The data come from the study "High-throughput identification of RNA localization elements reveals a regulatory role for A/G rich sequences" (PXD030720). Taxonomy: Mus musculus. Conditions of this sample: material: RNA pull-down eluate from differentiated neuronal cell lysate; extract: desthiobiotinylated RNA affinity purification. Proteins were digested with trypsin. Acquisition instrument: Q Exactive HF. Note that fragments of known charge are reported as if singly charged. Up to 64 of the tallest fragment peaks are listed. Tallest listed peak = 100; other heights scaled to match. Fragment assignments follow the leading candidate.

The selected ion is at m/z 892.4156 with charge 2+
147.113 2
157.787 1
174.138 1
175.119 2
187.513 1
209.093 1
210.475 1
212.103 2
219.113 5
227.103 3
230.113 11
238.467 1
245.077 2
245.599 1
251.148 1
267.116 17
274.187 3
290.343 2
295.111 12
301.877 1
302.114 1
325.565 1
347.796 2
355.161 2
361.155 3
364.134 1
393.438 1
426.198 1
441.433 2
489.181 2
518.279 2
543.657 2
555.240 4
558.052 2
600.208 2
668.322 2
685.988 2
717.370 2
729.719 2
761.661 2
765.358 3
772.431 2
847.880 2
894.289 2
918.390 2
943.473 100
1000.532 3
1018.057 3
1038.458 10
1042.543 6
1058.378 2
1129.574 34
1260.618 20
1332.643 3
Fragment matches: y_8 943.47; y_10 1129.57; y_11 1260.62; a_2 267.12; b_2 295.11; int(TQ) 230.11; y_9 1042.54; int(PEQAE) 555.24; int(PE) 227.10; int(MTQ) 361.16; int(TQ-H2O) 212.10; y_1 147.11; int(PEQAEL) 668.32; y_6 717.37; int(PEQ) 355.16; y_4 518.28; int(PEQA) 426.20; int(PE-H2O) 209.09
Peptide: YMTQMSVPEQAELEK
Chance of being right: 0.99
Runners-up: none
Monoisotopic mass: 1782.8168 Da
Matched intensity: 75%
Backbone bonds with an ion: 8 of 14
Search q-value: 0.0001
Protein match: Pericentriolar material 1 protein (Pcm1, Q9R0L6)
Measured neutral mass: 1782.817 Da